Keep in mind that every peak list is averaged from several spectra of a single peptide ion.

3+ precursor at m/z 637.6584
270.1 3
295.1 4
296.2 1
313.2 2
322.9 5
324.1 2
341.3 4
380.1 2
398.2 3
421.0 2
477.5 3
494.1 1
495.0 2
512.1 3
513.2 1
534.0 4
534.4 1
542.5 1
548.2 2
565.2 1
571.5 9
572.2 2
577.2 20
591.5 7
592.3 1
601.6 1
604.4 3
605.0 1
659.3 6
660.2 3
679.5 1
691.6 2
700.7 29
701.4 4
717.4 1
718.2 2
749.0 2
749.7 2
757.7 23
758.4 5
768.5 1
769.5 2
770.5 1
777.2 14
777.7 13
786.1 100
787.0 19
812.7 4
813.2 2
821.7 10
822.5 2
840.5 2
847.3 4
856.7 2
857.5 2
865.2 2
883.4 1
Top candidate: E[Glu->pyro-Glu]ASAGNFADLLAHSDGLIK
Conf.: near certain, 99%
Modified residues: cyclisation to pyroglutamate on E1
Monoisotopic mass: 1909.9534 Da
Protein: Glutaredoxin 2 (grxB, P0AC59)
Position in protein: 127-145
Taxon: Escherichia coli
Order taken from the database: E1-A2, H13-K19
What each peak is:
- y_7, 769.5
- y_8, 840.5
- y_9^2, 477.5
- y_10^2, 534.0
- y_11^2, 591.5
- y_13^2, 700.7
- y_14^2, 757.7
- y_15^2, 786.1
- y_16^2, 821.7
- y_17^2, 865.2
- y_17^3, 577.2
- b_3, 270.1
- b_4, 341.3
- b_5, 398.2
- b_6, 512.1
- b_7, 659.3
- y_15-18^2, 777.2
- b_6 13C, 513.2
- b_7 13C, 660.2
- y_7 13C, 770.5

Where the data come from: The sample derives from Escherichia coli. Which fragmentation method? CID. Expect fragment mass errors of up to 0.5 m/z.